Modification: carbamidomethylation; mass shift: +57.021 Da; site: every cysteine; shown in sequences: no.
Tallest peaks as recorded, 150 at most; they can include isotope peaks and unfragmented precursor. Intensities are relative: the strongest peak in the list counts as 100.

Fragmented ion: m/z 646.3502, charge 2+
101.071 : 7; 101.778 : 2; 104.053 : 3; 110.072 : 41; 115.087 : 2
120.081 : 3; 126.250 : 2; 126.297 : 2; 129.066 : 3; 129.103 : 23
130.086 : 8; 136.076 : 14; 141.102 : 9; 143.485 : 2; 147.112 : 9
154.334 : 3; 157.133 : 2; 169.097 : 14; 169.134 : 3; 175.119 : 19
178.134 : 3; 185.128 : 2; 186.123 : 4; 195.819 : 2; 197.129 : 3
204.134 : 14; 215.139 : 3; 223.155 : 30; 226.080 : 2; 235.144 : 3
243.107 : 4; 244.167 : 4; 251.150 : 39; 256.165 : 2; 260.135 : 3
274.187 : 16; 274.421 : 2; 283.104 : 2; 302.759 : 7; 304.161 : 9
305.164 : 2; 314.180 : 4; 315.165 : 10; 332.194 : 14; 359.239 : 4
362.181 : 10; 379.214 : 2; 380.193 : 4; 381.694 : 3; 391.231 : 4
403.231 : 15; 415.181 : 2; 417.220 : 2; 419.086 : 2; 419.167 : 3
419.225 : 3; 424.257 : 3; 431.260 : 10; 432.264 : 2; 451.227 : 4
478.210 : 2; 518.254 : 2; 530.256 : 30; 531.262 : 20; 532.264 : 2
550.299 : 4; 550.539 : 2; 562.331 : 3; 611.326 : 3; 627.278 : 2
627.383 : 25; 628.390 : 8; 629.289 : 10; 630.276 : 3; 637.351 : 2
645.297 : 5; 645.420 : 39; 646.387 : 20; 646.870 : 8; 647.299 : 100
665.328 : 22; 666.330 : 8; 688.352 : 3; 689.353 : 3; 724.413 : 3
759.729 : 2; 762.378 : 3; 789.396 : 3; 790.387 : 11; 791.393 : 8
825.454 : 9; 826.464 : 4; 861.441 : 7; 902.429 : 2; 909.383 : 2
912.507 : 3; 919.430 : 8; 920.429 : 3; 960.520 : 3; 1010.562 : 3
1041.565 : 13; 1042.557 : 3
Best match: HLEAVDPVVQGK
Probability: 99%
Modifications: none | Chemical formula: C57H94N16O18 | Theoretical neutral mass: 1290.6932 Da | Mass error: -5.7 ppm | Intensity explained: 41% | Backbone bonds with an ion: 10 of 11 | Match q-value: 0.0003 | Protein: 2-oxoglutarate dehydrogenase, mitochondrial (Ogdh1, A8JNU6) | Location: 370-381 | Organism: Drosophila melanogaster | Observed mass: 1290.686 Da | Termini: one end was not made by the enzyme
Peaks accounted for: Imm-H (110.072), b2 (251.150), a2 (223.155), y6 (627.383), y1-H2O (129.103), b6 (665.328), y2 (204.134), y3 (332.194), y10 (1041.565), y4 (431.260), b3-H2O (362.181), y3-NH3 (315.165), y1 (147.112), y1-NH3 (130.086), b6+i (666.330), y6+i (628.390), b8 (861.441), Imm-Q (101.071), b5 (550.299), b4 (451.227), y2-H2O (186.123), b3 (380.193), y3-H2O (314.180), b9 (960.520), y7-H2O (724.413), b7^2 (381.694), b7 (762.378), PVVQ internal (424.257), y9 (912.507), PV-CO internal (169.134), PV internal (197.129), precursor-H2O^2 (637.351), EAVD internal (415.181), y4+i (432.264)

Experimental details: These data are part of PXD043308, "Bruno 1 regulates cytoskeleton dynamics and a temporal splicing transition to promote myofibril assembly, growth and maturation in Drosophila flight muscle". organism=Drosophila melanogaster. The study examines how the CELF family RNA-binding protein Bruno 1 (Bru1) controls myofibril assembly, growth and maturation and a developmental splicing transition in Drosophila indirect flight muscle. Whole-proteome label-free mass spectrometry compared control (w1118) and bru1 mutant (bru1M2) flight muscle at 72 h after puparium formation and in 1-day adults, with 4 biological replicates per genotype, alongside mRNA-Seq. Conditions of this sample: material: flight muscle. Digest: trypsin. Acquired on Q Exactive HF with HCD.